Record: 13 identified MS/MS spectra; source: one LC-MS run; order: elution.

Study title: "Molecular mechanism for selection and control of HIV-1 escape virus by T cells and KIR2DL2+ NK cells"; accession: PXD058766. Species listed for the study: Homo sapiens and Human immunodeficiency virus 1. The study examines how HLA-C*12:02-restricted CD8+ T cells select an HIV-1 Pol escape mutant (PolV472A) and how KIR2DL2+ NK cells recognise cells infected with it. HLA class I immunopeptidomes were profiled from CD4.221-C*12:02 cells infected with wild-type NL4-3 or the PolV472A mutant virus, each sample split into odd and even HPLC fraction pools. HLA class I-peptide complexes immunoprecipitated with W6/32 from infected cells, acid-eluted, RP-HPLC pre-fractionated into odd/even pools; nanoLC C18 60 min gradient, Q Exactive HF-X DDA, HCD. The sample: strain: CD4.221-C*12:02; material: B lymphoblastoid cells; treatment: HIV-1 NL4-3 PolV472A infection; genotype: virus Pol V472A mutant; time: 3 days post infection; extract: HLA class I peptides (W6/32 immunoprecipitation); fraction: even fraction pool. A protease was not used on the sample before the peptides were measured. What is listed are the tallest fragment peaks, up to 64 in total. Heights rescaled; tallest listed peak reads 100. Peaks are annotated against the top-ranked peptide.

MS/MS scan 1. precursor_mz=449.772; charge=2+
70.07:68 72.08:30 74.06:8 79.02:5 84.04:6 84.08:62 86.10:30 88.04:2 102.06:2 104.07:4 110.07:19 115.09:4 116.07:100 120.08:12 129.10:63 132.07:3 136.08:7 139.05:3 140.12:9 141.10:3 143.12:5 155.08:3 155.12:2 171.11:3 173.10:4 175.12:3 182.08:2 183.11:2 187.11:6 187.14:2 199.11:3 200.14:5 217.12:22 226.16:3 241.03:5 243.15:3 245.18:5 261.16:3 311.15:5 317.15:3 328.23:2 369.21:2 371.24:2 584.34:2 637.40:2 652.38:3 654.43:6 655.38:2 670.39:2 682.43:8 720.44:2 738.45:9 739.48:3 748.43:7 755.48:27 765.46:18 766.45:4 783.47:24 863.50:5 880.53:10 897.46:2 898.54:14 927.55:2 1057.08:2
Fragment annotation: 116.07 (y1+ +P); 217.12 (y2+ +T); 200.14 (b2+ +KA); 328.23 (b3+ +K); 682.43 (b7+); 783.47 (b8+ +T); 199.11 (y2-H2O+); 369.21 (y4-H2O+); 183.11 (b2-NH3+); 765.46 (b8-H2O+); 766.45 (b8-NH3+); 654.43 (a7+); 755.48 (a8+); 898.54 (parent+); 143.12 (internal GL-CO); 155.08 (internal PG); 171.11 (internal GL); 70.07 (P immonium); 74.06 (T immonium); 84.08 (K-NH3 immonium); 86.10 (L/I immonium)
Leading candidate: KAKSPGLTP, very high
Formula: C40H71N11O12
Species: Homo sapiens
Observed mass: 897.529 Da

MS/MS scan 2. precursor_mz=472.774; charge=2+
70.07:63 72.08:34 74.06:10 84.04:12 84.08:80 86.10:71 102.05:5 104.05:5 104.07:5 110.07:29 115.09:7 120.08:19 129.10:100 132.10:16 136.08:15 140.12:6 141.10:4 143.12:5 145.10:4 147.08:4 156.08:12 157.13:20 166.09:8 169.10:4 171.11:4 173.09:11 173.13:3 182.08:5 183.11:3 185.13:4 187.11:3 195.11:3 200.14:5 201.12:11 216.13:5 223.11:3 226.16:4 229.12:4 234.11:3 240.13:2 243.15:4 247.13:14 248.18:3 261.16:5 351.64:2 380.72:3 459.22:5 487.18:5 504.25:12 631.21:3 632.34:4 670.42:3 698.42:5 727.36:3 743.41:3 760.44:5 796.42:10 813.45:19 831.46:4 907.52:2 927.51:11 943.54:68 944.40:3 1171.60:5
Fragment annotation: 132.10 (y1+ +L); 247.13 (y2+ +D); 200.14 (b2+ +KA); 698.42 (b7+); 813.45 (b8+ +D); 229.12 (y2-H2O+); 183.11 (b2-NH3+); 796.42 (b8-NH3+); 670.42 (a7+); 84.04 (E-H2O immonium); 84.08 (K-NH3 immonium); 86.10 (L/I immonium); 102.05 (E immonium)
Leading candidate: KAKEIGADL, high
Formula: C41H73N11O14
Species: Homo sapiens
Observed mass: 943.533 Da

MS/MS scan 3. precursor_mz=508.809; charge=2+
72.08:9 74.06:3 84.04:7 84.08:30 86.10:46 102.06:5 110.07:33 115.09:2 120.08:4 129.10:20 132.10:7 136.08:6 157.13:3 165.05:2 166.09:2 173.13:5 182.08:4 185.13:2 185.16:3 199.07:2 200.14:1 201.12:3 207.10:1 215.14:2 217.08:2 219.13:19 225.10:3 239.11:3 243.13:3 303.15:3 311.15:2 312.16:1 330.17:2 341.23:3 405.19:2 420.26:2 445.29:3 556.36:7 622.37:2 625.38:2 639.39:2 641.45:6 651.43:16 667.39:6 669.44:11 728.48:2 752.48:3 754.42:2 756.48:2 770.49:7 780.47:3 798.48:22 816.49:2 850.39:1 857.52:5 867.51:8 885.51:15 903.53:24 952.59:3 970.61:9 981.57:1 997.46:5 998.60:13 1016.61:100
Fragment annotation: 132.10 (y1+ +L); 219.13 (y2+ +S); 903.53 (y8+); 185.13 (b2+ +LA); 341.23 (b3+ +R); 556.36 (b5+ +SK); 669.44 (b6+ +L); 798.48 (b7+ +E); 885.51 (b8+ +S); 201.12 (y2-H2O+); 330.17 (y3-H2O+); 651.43 (b6-H2O+); 780.47 (b7-H2O+); 867.51 (b8-H2O+); 157.13 (a2+); 641.45 (a6+); 770.49 (a7+); 857.52 (a8+); 1016.61 (parent+); 84.04 (E-H2O immonium); 84.08 (K-NH3 immonium); 86.10 (L/I immonium); 102.06 (E immonium)
Leading candidate: LARSKLESL, very high
Formula: C44H81N13O14
Observed mass: 1015.603 Da

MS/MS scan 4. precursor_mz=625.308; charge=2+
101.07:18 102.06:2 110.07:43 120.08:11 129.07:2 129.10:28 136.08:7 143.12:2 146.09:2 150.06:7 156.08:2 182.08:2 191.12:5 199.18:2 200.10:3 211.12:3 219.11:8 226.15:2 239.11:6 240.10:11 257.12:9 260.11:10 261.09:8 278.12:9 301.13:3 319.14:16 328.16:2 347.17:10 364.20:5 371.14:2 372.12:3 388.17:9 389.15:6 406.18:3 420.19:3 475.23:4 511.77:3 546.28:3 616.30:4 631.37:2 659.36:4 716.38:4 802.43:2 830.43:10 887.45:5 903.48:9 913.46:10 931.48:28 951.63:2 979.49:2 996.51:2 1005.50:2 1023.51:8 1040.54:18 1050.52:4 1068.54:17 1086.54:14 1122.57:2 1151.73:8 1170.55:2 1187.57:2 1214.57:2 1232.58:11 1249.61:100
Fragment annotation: 182.08 (y1+ +Y); 319.14 (y2+ +H); 420.19 (y3+ +T); 546.28 (b5+); 659.36 (b6+ +L); 716.38 (b7+ +G); 830.43 (b8+ +N); 931.48 (b9+ +T); 1068.54 (b10+ +H); 301.13 (y2-H2O+); 211.12 (b2-NH3+); 913.46 (b9-H2O+); 1050.52 (b10-H2O+); 631.37 (a6+); 802.43 (a8+); 903.48 (a9+); 1040.54 (a10+); 616.30 (parent-H2O++); 1249.61 (parent+); 110.07 (H immonium); 120.08 (F immonium); 136.08 (Y immonium)
Leading candidate: RAFGNLGNTHY, very high
Formula: C55H80N18O16
Species: Homo sapiens
Observed mass: 1248.601 Da

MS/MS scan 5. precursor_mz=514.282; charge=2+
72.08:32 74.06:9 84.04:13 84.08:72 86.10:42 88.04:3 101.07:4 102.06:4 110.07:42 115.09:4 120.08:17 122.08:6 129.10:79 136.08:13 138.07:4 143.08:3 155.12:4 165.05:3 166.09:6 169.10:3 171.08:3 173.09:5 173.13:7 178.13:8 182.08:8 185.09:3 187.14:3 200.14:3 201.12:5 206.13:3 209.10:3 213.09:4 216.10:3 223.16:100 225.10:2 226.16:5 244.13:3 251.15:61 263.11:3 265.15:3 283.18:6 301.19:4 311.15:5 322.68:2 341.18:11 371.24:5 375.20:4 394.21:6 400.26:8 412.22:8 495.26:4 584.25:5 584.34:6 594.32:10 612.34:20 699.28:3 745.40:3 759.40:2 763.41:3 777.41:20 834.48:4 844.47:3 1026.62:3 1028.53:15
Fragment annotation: 166.09 (y1+ +F); 265.15 (y2+ +V); 777.41 (y7+); 251.15 (b2+ +HI); 763.41 (b7+); 759.40 (y7-H2O+); 322.68 (b6-H2O++); 745.40 (b7-H2O+); 844.47 (b8-H2O+); 223.16 (a2+); 173.09 (internal AT); 173.13 (internal TV-CO); 185.09 (internal PD-CO); 200.14 (internal KA); 201.12 (internal TV); 213.09 (internal PD); 244.13 (internal DK); 283.18 (internal KAT-H2O); 301.19 (internal KAT); 341.18 (internal PDK); 400.26 (internal KATV); 412.22 (internal PDKA); 612.34 (internal PDKATV); 72.08 (V immonium); 74.06 (T immonium); 84.08 (K-NH3 immonium); 86.10 (L/I immonium); 88.04 (D immonium); 110.07 (H immonium); 120.08 (F immonium)
Leading candidate: HIPDKATVF, high
Formula: C48H74N12O13
Species: Homo sapiens
Observed mass: 1026.549 Da

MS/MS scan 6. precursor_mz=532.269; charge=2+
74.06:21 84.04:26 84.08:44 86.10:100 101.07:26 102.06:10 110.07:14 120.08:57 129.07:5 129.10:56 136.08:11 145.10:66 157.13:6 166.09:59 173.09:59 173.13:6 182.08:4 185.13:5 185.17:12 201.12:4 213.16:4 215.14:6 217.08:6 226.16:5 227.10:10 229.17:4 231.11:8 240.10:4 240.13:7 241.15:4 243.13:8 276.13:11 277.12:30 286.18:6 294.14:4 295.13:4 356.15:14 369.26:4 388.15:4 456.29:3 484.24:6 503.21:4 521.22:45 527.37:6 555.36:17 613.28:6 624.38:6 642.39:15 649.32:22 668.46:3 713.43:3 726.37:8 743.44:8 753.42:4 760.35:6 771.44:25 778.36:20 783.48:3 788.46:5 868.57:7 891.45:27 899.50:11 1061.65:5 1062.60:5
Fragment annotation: 166.09 (y1+ +F); 295.13 (y2+ +E); 521.22 (y4+ +PE); 649.32 (y5+ +K); 778.36 (y6+ +E); 891.45 (y7+ +I); 173.09 (b2+ +TA); 286.18 (b3+ +I); 277.12 (y2-H2O+); 503.21 (y4-H2O+); 760.35 (y6-H2O+); 74.06 (a1+); 145.10 (a2+); 157.13 (internal AI-CO); 185.13 (internal AI); 215.14 (internal IE-CO); 226.16 (internal KP); 227.10 (internal PE); 243.13 (internal IE); 356.15 (internal PEE); 484.24 (internal EKPE); 84.04 (E-H2O immonium); 84.08 (K-NH3 immonium); 86.10 (L/I immonium); 102.06 (E immonium); 120.08 (F immonium)
Leading candidate: TAIEKPEEF, very high
Formula: C48H74N10O17
Species: Homo sapiens
Observed mass: 1062.523 Da
Probable co-eluting peptide: VIRSVSEQF/2 at m/z 532.79, with 213.16 (b2+); 294.14 (y2+); 369.26 (b3+); 456.29 (b4+); 555.36 (b5+); 642.39 (b6+); 771.44 (b7+); 899.50 (b8+)

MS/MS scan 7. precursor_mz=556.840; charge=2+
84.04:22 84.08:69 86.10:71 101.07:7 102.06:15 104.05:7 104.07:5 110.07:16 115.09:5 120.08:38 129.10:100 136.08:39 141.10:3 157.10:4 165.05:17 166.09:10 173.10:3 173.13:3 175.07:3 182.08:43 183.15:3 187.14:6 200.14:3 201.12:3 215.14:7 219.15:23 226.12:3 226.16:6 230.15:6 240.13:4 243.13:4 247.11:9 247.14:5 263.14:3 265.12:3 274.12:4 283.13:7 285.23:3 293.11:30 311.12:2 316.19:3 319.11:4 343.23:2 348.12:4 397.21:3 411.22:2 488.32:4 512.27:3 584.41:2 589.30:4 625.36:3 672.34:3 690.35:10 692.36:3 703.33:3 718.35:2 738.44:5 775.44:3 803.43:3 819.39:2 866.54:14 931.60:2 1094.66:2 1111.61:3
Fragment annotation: 182.08 (y1+ +Y); 283.13 (y2+ +T); 411.22 (y3+ +K); 512.27 (y4+ +T); 625.36 (y5+ +L); 738.44 (y6+ +L); 866.54 (y7+ +K); 247.14 (b2+ +FV); 488.32 (b4+ +KL); 931.60 (b8+); 265.12 (y2-H2O+); 219.15 (a2+); 343.23 (internal LTK); 84.08 (K-NH3 immonium); 86.10 (L/I immonium); 120.08 (F immonium); 136.08 (Y immonium)
Leading candidate: FVKLLTKTY, very high
Formula: C55H89N11O13
Species: Homo sapiens
Observed mass: 1111.665 Da

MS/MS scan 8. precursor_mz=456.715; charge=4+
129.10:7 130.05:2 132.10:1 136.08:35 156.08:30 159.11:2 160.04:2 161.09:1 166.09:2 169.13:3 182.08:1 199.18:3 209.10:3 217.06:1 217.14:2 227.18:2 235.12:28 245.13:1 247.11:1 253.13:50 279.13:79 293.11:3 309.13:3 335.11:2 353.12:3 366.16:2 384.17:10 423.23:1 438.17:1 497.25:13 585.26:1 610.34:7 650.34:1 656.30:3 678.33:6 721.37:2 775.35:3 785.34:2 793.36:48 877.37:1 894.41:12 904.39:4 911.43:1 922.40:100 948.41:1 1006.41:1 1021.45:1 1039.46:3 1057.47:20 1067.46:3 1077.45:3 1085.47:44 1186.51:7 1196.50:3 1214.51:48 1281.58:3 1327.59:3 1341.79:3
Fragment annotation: 156.08 (y1+ +H); 253.13 (y2+ +P); 384.17 (y3+ +M); 497.25 (y4+ +L); 610.34 (y5+ +L); 209.10 (b2+ +HA); 678.33 (b6+); 793.36 (b7+ +D); 922.40 (b8+ +E); 1085.47 (b9+ +Y); 1214.51 (b10+ +E); 1327.59 (b11+ +L); 235.12 (y2-H2O+); 366.16 (y3-H2O+); 721.37 (y6-H2O+); 775.35 (b7-H2O+); 904.39 (b8-H2O+); 1067.46 (b9-H2O+); 1196.50 (b10-H2O+); 650.34 (a6+); 894.41 (a8+); 1057.47 (a9+); 1186.51 (a10+); 199.18 (internal LL-CO); 217.14 (internal LM-CO); 227.18 (internal LL); 245.13 (internal LM); 293.11 (internal EY); 136.08 (Y immonium)
Leading candidate: HARSPEDEYELLMPH, very high
Formula: C79H118N22O26S
Species: Homo sapiens
Observed mass: 1822.831 Da

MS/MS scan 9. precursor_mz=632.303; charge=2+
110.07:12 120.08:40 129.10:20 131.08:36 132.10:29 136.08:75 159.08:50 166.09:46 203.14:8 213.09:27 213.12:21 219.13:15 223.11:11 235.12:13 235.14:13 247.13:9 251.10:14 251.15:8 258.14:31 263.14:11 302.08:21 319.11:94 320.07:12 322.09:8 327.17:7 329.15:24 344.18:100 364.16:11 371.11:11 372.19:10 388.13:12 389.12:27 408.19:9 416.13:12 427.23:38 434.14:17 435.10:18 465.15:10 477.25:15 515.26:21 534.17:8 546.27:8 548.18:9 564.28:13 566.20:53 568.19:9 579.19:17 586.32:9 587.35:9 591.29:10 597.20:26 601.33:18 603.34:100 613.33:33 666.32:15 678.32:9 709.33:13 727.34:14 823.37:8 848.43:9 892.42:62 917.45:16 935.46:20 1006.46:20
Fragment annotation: 166.09 (y1+ +F); 329.15 (y2+ +Y); 666.32 (y5+ +HLS); 892.42 (y7+ +PE); 1006.46 (y8+ +N); 159.08 (b2+ +SA); 258.14 (b3+ +V); 372.19 (b4+ +N); 848.43 (b8+); 935.46 (b9+ +S); 917.45 (b9-H2O+); 131.08 (a2+); 364.16 (internal PEH); 477.25 (internal PEHL); 564.28 (internal PEHLS); 727.34 (internal PEHLSY); 110.07 (H immonium); 120.08 (F immonium); 136.08 (Y immonium)
Leading candidate: SAVNPEHLSYF, very high
Formula: C58H82N14O18
Species: Homo sapiens
Observed mass: 1262.591 Da

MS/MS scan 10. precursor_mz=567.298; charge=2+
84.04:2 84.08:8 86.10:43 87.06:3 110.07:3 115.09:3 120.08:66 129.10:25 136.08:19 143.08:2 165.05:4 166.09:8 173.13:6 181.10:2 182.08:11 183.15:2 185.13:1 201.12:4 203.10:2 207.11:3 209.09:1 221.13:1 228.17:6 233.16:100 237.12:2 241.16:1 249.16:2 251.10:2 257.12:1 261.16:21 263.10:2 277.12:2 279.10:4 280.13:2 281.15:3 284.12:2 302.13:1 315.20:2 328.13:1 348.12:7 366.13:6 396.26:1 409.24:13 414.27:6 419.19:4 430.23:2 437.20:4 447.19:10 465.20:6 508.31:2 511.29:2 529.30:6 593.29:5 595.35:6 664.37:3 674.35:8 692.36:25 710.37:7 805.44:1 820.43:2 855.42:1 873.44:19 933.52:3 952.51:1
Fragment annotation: 182.08 (y1+ +Y); 281.15 (y2+ +V); 409.24 (y3+ +K); 508.31 (y4+ +V); 595.35 (y5+ +S); 710.37 (y6+ +D); 873.44 (y7+ +Y); 261.16 (b2+ +FI); 952.51 (b8+); 692.36 (y6-H2O+); 855.42 (y7-H2O+); 233.16 (a2+); 228.17 (internal VK); 251.10 (internal YD-CO); 279.10 (internal YD); 284.12 (internal DSV-H2O); 302.13 (internal DSV); 315.20 (internal SVK); 348.12 (internal YDS-H2O); 366.13 (internal YDS); 414.27 (internal SVKV); 430.23 (internal DSVK); 465.20 (internal YDSV); 84.08 (K-NH3 immonium); 86.10 (L/I immonium); 120.08 (F immonium); 136.08 (Y immonium)
Leading candidate: FIYDSVKVY, very high
Formula: C56H80N10O15
Species: Homo sapiens
Observed mass: 1132.581 Da

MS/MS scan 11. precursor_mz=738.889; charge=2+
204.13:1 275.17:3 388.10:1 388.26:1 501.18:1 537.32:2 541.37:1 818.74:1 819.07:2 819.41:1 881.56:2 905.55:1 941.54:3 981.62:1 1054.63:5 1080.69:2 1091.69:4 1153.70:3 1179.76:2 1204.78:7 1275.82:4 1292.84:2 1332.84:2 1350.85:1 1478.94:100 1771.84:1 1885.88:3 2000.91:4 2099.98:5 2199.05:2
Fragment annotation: 541.37 (b5+); 941.54 (b9+); 1054.63 (b10+ +L); 1153.70 (b11+ +V)
Leading candidate: KLVSLSAQNLVDCS, high
Formula: C62H109N17O22S
Species: Homo sapiens
Observed mass: 1475.763 Da

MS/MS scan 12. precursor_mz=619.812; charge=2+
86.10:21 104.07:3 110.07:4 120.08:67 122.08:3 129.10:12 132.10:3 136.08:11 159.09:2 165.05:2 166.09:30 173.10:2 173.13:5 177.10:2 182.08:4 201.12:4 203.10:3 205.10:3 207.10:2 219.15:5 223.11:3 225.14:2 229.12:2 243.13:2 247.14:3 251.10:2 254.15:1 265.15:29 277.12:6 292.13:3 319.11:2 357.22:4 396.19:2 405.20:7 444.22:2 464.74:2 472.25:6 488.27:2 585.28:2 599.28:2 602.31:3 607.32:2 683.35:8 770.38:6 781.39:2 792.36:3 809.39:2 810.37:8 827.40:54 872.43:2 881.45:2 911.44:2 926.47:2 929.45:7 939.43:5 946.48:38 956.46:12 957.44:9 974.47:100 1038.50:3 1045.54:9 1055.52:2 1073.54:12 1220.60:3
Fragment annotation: 166.09 (y1+ +F); 265.15 (y2+ +V); 1038.50 (y9+); 201.12 (b2+ +SI); 357.22 (b3+ +R); 472.25 (b4+ +D); 683.35 (b6+ +PN); 770.38 (b7+ +S); 827.40 (b8+ +G); 974.47 (b9+ +F); 1073.54 (b10+ +V); 247.14 (y2-H2O+); 809.39 (b8-H2O+); 810.37 (b8-NH3+); 405.20 (b8-H2O++); 956.46 (b9-H2O+); 957.44 (b9-NH3+); 173.13 (a2+); 946.48 (a9+); 1045.54 (a10+); 177.10 (internal GF-CO); 205.10 (internal GF); 292.13 (internal SGF); 86.10 (L/I immonium); 120.08 (F immonium)
Leading candidate: SIRDPNSGFVF, very high
Formula: C56H83N15O17
Species: Homo sapiens
Observed mass: 1237.609 Da

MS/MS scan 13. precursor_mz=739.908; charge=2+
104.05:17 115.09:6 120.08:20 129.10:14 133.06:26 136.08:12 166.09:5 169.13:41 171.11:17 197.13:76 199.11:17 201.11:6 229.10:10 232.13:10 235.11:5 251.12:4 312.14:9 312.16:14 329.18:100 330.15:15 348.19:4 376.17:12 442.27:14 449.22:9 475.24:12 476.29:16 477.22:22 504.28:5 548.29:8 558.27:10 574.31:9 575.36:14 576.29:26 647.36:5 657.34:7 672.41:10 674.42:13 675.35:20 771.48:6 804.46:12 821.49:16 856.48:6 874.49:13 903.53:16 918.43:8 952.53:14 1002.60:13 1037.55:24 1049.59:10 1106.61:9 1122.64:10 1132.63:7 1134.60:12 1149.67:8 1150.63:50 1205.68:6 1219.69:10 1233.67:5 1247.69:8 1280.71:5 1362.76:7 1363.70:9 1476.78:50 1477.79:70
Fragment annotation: 133.06 (y1+ +N); 232.13 (y2+ +V); 329.18 (y3+ +P); 442.27 (y4+ +L); 804.46 (y7+ +KAY); 903.53 (y8+ +V); 1002.60 (y9+ +V); 1149.67 (y10+ +F); 1280.71 (y11+ +M); 199.11 (b2+ +TP); 330.15 (b3+ +M); 477.22 (b4+ +F); 576.29 (b5+ +V); 675.35 (b6+ +V); 874.49 (b8+ +KA); 1037.55 (b9+ +Y); 1150.63 (b10+ +L); 1247.69 (b11+ +P); 312.16 (y3-NH3+); 312.14 (b3-H2O+); 558.27 (b5-H2O+); 657.34 (b6-H2O+); 856.48 (b8-H2O+); 1132.63 (b10-H2O+); 171.11 (a2+); 449.22 (a4+); 548.29 (a5+); 647.36 (a6+); 1122.64 (a10+); 1219.69 (a11+); 169.13 (internal PV-CO); 197.13 (internal PV); 201.11 (internal PM-CO); 229.10 (internal PM); 235.11 (internal AY); 348.19 (internal AYL); 376.17 (internal PMF); 475.24 (internal PMFV); 476.29 (internal KAYL); 574.31 (internal PMFVV); 104.05 (M immonium); 120.08 (F immonium); 136.08 (Y immonium)
Leading candidate: TPMFVVKAYLPVN, very high
Formula: C71H111N15O17S
Species: Homo sapiens
Observed mass: 1477.801 Da